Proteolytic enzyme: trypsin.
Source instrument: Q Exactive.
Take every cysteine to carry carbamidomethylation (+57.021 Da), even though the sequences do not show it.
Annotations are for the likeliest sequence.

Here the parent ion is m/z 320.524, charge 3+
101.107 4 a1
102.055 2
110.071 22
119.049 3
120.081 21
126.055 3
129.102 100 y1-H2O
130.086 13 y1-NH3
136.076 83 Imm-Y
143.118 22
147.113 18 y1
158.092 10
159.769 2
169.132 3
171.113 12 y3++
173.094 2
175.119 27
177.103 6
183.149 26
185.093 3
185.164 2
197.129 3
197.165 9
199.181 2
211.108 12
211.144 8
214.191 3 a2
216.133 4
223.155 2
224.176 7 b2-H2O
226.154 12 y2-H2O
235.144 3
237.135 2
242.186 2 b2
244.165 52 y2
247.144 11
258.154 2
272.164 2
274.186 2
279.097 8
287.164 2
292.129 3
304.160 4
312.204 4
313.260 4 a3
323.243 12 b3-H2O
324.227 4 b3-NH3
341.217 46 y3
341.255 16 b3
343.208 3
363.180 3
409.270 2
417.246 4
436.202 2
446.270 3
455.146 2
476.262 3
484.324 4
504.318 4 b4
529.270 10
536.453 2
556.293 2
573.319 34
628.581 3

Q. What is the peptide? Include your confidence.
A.
1. KIVYDPPK [99%]

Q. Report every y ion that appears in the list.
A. y1, y2 and y3.

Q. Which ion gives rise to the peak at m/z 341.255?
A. The peak at m/z 341.255 belongs to b3, i.e. the first 3 residues (KIV), charge 1+.

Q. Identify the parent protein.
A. Cytochrome c1, heme protein, mitochondrial (cyt-1, P07142), residues 308 to 315.